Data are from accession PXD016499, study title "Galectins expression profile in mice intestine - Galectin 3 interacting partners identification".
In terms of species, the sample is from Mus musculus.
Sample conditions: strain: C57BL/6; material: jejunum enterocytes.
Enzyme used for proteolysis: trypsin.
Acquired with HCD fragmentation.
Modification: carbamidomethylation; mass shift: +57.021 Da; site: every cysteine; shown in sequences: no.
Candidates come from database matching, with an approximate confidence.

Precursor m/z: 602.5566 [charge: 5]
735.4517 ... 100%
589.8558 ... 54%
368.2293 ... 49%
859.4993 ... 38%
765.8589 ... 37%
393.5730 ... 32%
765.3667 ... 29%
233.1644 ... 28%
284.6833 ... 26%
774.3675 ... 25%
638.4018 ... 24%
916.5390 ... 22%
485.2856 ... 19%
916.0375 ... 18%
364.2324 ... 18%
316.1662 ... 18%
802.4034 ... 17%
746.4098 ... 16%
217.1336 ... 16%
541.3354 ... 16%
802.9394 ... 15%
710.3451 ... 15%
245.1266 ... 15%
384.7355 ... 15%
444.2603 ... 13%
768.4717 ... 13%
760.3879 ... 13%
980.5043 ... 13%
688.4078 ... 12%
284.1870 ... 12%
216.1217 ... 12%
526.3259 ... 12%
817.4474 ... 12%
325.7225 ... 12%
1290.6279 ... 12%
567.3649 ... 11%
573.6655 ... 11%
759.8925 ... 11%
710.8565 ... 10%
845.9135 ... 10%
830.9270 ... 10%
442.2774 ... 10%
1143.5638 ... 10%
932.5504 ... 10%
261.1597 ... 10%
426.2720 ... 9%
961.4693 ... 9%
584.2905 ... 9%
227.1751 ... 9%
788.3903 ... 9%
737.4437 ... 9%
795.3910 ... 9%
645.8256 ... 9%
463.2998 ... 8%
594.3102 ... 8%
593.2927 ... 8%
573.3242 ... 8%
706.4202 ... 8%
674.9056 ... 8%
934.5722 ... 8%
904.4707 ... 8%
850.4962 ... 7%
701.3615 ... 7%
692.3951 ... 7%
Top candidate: LIHVKDTKAGVHTFLGIPFAKPPVGPLR - 90%
Modified residues: none
Backbone bonds with an ion: 12 of 27
Measured neutral mass: 3007.747 Da
Residues whose order the peaks leave open: K5-D6, T7-L15, P18-F19, A20-K21, G25-R28
What each peak is:
ion	m/z
y4	442.2774
y5	541.3354
y6	638.4018
y7	735.4517
y7^2+	368.2293
y9	934.5722
y11^2+	589.8558
y11^3+	393.5730
y13^2+	674.9056
b2	227.1751
b3	364.2324
b4	463.2998
b6	706.4202
b16^2+	859.4993
b16^3+	573.3242
b17^2+	916.0375
b19^3+	692.3951
b6-18	688.4078
b16-18^2+	850.4962
int(PF-28)	217.1336
int(FL-28)	233.1644
int(PF)	245.1266
int(FL)	261.1597
int(PFA)	316.1662
int(PFAK)	444.2603
b17^2+ M+1	916.5390